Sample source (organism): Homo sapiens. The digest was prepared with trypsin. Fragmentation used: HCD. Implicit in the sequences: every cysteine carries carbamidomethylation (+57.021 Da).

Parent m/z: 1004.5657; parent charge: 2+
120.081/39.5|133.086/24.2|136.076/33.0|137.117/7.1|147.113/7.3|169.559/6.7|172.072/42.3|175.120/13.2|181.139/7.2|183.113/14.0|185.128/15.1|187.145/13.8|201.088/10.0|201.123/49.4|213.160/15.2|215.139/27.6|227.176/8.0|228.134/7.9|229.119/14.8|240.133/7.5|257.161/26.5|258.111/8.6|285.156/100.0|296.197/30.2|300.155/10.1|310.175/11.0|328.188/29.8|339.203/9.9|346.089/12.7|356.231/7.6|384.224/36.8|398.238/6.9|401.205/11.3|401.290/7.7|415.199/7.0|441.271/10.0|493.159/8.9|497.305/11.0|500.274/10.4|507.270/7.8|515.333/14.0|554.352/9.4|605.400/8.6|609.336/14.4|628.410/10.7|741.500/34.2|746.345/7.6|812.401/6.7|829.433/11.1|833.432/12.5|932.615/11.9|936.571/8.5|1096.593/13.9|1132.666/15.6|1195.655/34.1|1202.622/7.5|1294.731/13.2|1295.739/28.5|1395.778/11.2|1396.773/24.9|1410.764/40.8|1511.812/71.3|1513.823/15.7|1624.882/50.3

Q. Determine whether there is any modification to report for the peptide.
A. No modification to report.

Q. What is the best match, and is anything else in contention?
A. GNIVLTDYEYVILNILR
Est. probability: 0.99

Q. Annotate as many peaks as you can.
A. 136.076 imm Y | 172.072 b(2) | 175.120 y(1) | 187.145 int(LT-CO) | 213.160 int(IV) | 215.139 int(LT) | 227.176 int(IL) | 228.134 int(NI) | 257.161 a(3) | 285.156 b(3) | 356.231 a(4) | 384.224 b(4) | 401.290 y(3) | 497.305 b(5) | 515.333 y(4) | 628.410 y(5) | 741.500 y(6) | 1132.666 y(9) | 1295.739 y(10) | 1410.764 y(11) | 1511.812 y(12) | 1624.882 y(13)